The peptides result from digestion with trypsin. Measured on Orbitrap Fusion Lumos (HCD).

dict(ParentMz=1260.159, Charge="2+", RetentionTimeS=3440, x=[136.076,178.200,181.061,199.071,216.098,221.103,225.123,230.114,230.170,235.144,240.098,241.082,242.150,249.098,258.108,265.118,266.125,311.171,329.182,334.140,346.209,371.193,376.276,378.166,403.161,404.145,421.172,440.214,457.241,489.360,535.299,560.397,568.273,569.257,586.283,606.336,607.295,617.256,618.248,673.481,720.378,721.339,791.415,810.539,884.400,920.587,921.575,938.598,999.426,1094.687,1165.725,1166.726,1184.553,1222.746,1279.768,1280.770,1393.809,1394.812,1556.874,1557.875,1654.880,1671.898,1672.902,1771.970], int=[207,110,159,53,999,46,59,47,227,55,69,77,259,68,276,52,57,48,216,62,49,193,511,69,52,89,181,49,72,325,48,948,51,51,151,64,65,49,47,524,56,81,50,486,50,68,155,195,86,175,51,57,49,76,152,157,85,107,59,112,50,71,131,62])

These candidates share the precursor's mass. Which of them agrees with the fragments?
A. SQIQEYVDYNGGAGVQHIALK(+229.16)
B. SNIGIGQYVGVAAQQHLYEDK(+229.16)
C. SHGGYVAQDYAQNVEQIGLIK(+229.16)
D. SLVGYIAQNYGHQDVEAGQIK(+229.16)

SQIQEYVDYNGGAGVQHIALK(+229.16), listed as A. Count of matched b and y ions: 17 for A, 1 for B, 2 for C and 2 for D.

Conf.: high
Ion assignments:
216.10  b2
560.40  y3
673.48  y4
376.28  y1
810.54  y5
489.36  y2
258.11  int QE
242.15  int QI
230.17  cleaved tag
329.18  b3
136.08  Y immonium
938.60  y6
371.19  int IQE
421.17  int QEY
1094.69  y8
1280.77  y11 M+1
921.58  y6-NH3
1279.77  y11
586.28  b5
1672.90  y14 M+1
1394.81  y12 M+1
1393.81  y12
1222.75  y10
457.24  b4
1671.90  y14
240.10  int QE-H2O
378.17  int YVD
1556.87  y13
1166.73  y9 M+1
266.13  int QH
199.07  b2-NH3
403.16  int QEY-H2O
1165.73  y9
568.27  b5-H2O
569.26  b5-NH3
1654.88  y14-NH3
440.21  b4-NH3
311.17  b3-H2O
230.11  int QE-CO